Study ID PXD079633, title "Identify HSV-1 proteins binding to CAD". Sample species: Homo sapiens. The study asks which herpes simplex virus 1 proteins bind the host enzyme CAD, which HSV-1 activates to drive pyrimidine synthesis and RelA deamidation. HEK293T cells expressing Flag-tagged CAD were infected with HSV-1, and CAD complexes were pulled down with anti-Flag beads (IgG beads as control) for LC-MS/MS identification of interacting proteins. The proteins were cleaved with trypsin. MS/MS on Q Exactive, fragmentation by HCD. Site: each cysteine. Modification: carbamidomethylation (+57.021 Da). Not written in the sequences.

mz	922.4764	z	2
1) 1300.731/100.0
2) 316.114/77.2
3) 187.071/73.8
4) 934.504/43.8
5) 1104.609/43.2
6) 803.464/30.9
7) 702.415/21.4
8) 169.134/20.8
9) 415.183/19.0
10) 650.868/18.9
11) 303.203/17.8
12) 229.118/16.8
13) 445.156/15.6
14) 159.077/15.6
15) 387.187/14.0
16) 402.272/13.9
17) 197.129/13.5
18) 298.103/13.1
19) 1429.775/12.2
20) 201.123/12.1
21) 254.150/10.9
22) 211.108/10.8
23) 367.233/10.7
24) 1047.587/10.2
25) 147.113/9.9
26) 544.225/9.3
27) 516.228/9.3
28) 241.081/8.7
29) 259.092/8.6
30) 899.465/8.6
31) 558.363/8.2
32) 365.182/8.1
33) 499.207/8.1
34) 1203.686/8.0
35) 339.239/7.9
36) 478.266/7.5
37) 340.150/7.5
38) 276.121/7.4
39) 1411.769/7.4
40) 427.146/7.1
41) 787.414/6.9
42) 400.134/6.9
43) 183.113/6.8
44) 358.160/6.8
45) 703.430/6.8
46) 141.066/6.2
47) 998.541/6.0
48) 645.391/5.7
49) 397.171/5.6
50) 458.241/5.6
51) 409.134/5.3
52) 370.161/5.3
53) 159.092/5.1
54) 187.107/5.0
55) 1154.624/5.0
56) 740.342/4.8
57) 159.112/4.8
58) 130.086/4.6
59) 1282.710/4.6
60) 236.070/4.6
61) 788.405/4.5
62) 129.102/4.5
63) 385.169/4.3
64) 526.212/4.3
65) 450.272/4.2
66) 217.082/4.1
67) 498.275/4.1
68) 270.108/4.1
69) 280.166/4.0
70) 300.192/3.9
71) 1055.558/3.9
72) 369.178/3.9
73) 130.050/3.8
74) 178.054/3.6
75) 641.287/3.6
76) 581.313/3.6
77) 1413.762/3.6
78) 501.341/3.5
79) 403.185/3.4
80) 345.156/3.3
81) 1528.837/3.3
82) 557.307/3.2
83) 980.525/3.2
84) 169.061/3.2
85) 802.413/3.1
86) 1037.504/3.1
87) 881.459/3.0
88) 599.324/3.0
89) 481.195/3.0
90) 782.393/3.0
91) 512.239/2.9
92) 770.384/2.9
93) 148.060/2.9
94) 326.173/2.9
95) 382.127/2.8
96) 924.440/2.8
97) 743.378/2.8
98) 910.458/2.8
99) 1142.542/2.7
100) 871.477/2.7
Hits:
  GEEVEPVGLMTGSGVVGVK, 0.99
Modified residues: none | Molecular formula: C79H134N20O28S | Calculated monoisotopic mass: 1842.9397 Da | Mass error: -0.8 ppm | Bonds covered: 16 of 18 | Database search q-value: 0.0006 | Protein match: Multifunctional protein CAD (CAD, P27708) | Taxon: Homo sapiens | Measured neutral mass: 1842.938 Da | Order not fixed by the main ion series: G1-E2, G17-V18
Identified fragments: 147.113 [y1 +K], 303.203 [y3 +GV], 402.272 [y4 +V], 501.341 [y5 +V], 558.363 [y6 +G], 645.391 [y7 +S], 702.415 [y8 +G], 803.464 [y9 +T], 934.504 [y10 +M], 1047.587 [y11 +L], 1104.609 [y12 +G], 1203.686 [y13 +V], 1300.731 [y14 +P], 650.868 [y14++], 1429.775 [y15 +E], 1528.837 [y16 +V], 187.071 [b2 +GE], 316.114 [b3 +E], 415.183 [b4 +V], 544.225 [b5 +E], 740.342 [b7 +PV], 910.458 [b9 +GL], 1142.542 [b11 +MT], 129.102 [y1-H2O], 130.086 [y1-NH3], 1282.710 [y14-H2O], 1411.769 [y15-H2O], 169.061 [b2-H2O], 298.103 [b3-H2O], 397.171 [b4-H2O], 526.212 [b5-H2O], 159.077 [a2], 387.187 [a4], 516.228 [a5], 169.134 [int(PV-CO)], 197.129 [int(PV)], 201.123 [int(EV-CO)], 211.108 [int(EV-H2O)], 229.118 [int(EV)], 241.081 [int(EE-H2O)], 254.150 [int(PVG)], 259.092 [int(EE)], 326.173 [int(VEP)], 340.150 [int(EEV-H2O)], 358.160 [int(EEV)], 367.233 [int(PVGL)], 498.275 [int(PVGLM)], 599.324 [int(PVGLMT)]